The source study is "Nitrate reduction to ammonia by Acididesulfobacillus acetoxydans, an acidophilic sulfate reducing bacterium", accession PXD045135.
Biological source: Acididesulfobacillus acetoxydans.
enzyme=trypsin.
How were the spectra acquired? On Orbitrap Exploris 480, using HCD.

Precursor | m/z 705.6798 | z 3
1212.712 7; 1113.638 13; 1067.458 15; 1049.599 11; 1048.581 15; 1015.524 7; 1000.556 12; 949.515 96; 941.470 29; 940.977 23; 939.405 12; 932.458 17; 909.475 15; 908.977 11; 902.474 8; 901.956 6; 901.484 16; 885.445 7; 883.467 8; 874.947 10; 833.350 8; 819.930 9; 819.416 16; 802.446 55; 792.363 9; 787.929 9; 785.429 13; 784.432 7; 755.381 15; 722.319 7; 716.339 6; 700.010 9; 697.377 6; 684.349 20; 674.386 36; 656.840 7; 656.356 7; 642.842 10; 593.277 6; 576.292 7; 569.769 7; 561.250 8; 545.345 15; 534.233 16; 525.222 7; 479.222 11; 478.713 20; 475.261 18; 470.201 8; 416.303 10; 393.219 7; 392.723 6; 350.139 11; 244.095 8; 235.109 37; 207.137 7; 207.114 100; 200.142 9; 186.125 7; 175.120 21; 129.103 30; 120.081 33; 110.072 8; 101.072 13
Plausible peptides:
  SFDQKGEM[+15.9949]QVFQEELKR - secure
Calculated mass: 2114.0103 Da | Mass error: +3.5 ppm | Explained intensity: 72% | Bond coverage: 13 of 16 | Source protein: Regulator of K+ conductance, C-terminal (DEACI_1335, A0A8S0WF54) | Location: 80-96 | Order not shown by the fragments: S1-F2, G6-E7, L15-K16
Marked peaks: 101.072 (imm(Q)), 120.081 (imm(F)), 175.120 (y1), 186.125 (internal KG), 200.142 (y3-NH3²⁺), 207.114 (a2), 235.109 (b2), 244.095 (internal DQ), 350.139 (b3), 392.723 (y6-H2O²⁺), 393.219 (y6-NH3²⁺), 416.303 (y3), 470.201 (b8²⁺), 475.261 (y7²⁺), 525.222 (b9-H2O²⁺), 534.233 (b9²⁺), 545.345 (y4), 674.386 (y5), 684.349 (precursor-CH4SO³⁺), 700.010 (precursor-NH3³⁺), 755.381 (y12²⁺), 784.432 (y6-H2O), 785.429 (y6-NH3), 792.363 (b7), 802.446 (y6), 819.416 (y13²⁺), 874.947 (y14-NH3²⁺), 883.467 (y14²⁺), 908.977 (y15-CH4SO²⁺), 909.475 (y15-CH4SO²⁺ iso1), 932.458 (y15-NH3²⁺), 939.405 (b8), 940.977 (y15²⁺), 949.515 (y7), 1048.581 (y8), 1067.458 (b9)